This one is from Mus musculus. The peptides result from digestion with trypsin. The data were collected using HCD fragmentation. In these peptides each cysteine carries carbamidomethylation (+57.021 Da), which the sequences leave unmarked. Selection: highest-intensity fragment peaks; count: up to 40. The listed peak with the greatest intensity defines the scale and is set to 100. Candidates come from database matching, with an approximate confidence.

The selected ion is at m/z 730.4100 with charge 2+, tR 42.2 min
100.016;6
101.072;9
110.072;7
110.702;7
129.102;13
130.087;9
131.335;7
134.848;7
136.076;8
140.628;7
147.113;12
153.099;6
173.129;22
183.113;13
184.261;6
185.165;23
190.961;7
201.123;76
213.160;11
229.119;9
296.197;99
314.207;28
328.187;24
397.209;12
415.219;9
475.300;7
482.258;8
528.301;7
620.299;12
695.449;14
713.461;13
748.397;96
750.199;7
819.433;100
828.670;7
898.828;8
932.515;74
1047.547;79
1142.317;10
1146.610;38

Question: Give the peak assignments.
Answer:
147.113  y1
475.300  y4
748.397  y7
819.433  y8
932.515  y9
1047.547  y10
1146.610  y11
201.123  b2
314.207  b3
528.301  b5
129.102  y1-H2O
130.087  y1-NH3
183.113  b2-H2O
296.197  b3-H2O
173.129  a2
185.165  LV-CO internal
213.160  LV internal
229.119  DL internal
328.187  LVD internal
415.219  SLVD internal

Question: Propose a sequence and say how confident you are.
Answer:
1) LSLVDLAGSERATK (0.99)

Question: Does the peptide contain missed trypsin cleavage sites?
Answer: 1, on the C-terminal side of R11.

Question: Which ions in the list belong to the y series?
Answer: y1, y4, y7, y8, y9, y10 and y11.

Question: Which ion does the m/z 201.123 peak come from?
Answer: m/z 201.123: b2, the first 2 residues (LS), charge 1+.

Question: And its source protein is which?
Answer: Kinesin family member 13B (Kif13b, A0A286YCV9), residues 249 to 262.